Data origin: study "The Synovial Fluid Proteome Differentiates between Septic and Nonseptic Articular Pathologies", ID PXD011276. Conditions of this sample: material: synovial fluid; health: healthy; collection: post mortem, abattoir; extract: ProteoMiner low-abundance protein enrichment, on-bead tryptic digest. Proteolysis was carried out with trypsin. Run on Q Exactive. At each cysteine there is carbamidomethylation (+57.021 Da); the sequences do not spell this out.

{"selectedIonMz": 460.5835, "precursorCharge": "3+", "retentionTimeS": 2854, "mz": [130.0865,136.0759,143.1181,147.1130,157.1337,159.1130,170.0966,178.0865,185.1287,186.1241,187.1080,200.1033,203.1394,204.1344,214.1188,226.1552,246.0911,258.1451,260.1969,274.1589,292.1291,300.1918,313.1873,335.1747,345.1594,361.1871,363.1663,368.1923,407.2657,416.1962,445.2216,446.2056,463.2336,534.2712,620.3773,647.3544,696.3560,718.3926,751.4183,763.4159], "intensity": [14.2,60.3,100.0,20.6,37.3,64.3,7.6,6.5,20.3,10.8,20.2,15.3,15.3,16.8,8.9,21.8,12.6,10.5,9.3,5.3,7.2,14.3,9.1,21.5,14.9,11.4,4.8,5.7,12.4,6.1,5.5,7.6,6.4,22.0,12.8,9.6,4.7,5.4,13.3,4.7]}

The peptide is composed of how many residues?
A total of 14 residues.

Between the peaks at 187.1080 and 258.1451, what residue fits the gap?
Observed 71.0371, residue mass 71.0371, matched to alanine (A).

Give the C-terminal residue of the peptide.
K = lysine.

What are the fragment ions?
| m/z | ion |
|---|---|
| 147.1130 | y(1) |
| 204.1344 | y(2) |
| 335.1747 | y(3) |
| 463.2336 | y(4) |
| 534.2712 | y(5) |
| 647.3544 | y(6) |
| 718.3926 | y(7) |
| 187.1080 | b(2) |
| 258.1451 | b(3) |
| 130.0865 | y(1)-NH3 |
| 186.1241 | y(2)-H2O |
| 445.2216 | y(4)-H2O |
| 446.2056 | y(4)-NH3 |
| 159.1130 | a(2) |
| 157.1337 | int. AI-CO |
| 185.1287 | int. AI |
| 200.1033 | int. AQ |
| 292.1291 | int. AGY |
| 313.1873 | int. LAQ |
| 363.1663 | int. AGYA |
| 136.0759 | imm Y |

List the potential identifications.
SVAIAGYALAQMGK (99%)